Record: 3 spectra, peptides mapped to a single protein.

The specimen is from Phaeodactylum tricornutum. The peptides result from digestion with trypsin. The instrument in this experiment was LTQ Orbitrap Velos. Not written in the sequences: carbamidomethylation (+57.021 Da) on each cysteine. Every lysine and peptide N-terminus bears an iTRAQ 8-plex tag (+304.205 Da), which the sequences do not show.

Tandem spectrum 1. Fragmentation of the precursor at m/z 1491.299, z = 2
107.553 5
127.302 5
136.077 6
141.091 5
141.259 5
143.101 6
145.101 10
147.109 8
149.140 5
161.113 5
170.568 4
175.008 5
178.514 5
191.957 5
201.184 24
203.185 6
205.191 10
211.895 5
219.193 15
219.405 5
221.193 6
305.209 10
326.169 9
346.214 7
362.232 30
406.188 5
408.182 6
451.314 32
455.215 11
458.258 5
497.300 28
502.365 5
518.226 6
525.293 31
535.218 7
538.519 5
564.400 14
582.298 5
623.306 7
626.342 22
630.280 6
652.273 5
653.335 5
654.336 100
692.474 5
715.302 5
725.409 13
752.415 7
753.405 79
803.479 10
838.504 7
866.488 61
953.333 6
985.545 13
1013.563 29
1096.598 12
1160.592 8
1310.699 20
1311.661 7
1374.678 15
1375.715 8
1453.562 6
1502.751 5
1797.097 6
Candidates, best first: {"GYEVLFM[Oxidation]VDPIDEYAVQQLK": "99%"}
Ions assigned:
ion	m/z
y1	451.314
y2	564.400
b1	362.232
b2	525.293
b3	654.336
b4	753.405
b5	866.488
b6	1013.563
b7	1160.592
b9	1374.678
y4-NH3	803.479
b7-CH4SO	1096.598
a2	497.300
a3	626.342
a4	725.409
internal-DPI	326.169
internal-PIDE	455.215
Imm-Y	136.077
whole tag	305.209

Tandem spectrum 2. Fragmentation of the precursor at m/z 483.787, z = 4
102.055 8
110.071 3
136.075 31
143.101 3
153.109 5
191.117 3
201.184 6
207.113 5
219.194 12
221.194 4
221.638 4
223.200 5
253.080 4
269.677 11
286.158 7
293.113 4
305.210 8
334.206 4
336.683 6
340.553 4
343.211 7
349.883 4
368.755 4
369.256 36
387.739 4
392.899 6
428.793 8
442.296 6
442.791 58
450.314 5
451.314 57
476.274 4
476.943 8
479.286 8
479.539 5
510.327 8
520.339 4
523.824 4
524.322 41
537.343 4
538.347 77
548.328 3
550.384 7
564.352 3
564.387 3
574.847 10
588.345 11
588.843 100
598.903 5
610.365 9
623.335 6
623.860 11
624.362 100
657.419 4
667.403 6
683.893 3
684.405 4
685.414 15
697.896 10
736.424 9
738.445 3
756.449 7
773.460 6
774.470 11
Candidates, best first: {"KFYEAFSK": "99%"}
Ions assigned:
ion	m/z
y1	451.314
y2	538.347
y2^2	269.677
y3	685.414
y3^2	343.211
y4	756.449
b1^2	369.256
b2^2	442.791
b3^2	524.322
b4^2	588.843
b5^2	624.362
b6^2	697.896
y2-H2O	520.339
y3-H2O	667.403
y3-H2O^2	334.206
y4-H2O	738.445
prec-H2O^4	479.286
internal-YE	293.113
Imm-E	102.055
Imm-Y	136.075
whole tag	305.210
prec-H2O^4 isotope	479.539

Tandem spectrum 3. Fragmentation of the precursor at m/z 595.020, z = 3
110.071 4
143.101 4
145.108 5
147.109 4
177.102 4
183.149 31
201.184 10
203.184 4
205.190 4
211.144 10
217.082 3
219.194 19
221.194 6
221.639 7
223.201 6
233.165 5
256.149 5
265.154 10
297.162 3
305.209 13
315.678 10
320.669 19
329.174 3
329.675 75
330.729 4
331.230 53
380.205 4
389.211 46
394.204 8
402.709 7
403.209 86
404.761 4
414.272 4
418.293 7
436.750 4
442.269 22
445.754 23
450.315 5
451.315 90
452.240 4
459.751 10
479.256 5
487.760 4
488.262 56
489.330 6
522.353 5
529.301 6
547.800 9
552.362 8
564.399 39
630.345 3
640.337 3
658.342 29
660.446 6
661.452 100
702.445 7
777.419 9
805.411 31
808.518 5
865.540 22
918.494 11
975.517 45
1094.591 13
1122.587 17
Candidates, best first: {"HSEFIGFPIK": "99%"}
Ions assigned:
ion	m/z
y1	451.315
y2	564.399
y3	661.452
y3^2	331.230
y4	808.518
y4^2	404.761
y5	865.540
b1	442.269
b1^2	221.639
b2	529.301
b2^2	265.154
b3	658.342
b3^2	329.675
b4	805.411
b4^2	403.209
b5	918.494
b5^2	459.751
b6	975.517
b6^2	488.262
b7	1122.587
b2-H2O^2	256.149
b3-H2O	640.337
b3-H2O^2	320.669
b4-H2O^2	394.204
b6-H2O^2	479.256
a1	414.272
a3	630.345
a4	777.419
a7	1094.591
internal-PI-CO	183.149
internal-PI	211.144
internal-SE	217.082
Imm-H	110.071
whole tag	305.209

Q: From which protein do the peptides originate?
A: Heat shock protein 90 (Q5DK78).

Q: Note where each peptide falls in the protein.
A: HSEFIGFPIK (175-184), KFYEAFSK (390-397), GYEVLFMVDPIDEYAVQQLK (469-488).

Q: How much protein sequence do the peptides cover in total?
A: The peptides include 38 of the 571 residues of the protein (7%).